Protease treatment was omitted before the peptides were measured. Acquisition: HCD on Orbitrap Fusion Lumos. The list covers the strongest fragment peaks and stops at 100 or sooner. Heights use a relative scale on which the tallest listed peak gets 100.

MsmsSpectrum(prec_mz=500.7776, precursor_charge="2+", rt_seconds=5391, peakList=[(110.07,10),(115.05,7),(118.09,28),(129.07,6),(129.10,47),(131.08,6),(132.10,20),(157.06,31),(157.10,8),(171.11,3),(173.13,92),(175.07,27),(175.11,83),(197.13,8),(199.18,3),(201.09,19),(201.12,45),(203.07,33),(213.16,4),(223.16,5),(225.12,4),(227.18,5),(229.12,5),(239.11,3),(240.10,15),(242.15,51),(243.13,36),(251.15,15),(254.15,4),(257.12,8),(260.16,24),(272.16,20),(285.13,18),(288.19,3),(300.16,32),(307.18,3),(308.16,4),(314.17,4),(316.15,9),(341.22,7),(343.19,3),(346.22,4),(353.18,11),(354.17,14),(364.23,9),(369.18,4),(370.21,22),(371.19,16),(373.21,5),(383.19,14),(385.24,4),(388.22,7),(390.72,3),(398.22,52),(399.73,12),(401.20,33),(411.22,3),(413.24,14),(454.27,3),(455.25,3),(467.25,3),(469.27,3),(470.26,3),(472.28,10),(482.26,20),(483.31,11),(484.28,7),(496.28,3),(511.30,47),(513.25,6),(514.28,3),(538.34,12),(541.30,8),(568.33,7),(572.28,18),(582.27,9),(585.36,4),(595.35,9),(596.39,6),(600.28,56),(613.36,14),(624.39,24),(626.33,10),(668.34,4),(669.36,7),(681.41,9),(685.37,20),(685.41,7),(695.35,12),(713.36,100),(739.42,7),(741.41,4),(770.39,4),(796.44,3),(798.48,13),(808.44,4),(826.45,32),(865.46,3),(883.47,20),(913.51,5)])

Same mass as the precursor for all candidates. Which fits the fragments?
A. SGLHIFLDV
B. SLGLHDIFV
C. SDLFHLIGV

The peptide is SDLFHLIGV (C). Matched fragment ions of the b and y series: 3 for A, 4 for B and 12 for C.

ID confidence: 0.99
Peak assignments: y1 118.09, y2 175.11, y3 288.19, y5 538.34, y7 798.48, y8 913.51, b2 203.07, b3 316.15, b5 600.28, b6 713.36, b7 826.45, b8 883.47, y2-H2O 157.10, b5-H2O 582.27, b6-H2O 695.35, b7-H2O 808.44, b8-H2O 865.46, a2 175.07, a5 572.28, a6 685.37, internal-HLI 364.23, internal-LFH 398.22, internal-LFHL 511.30, internal-DLFH 513.25, immonium H 110.07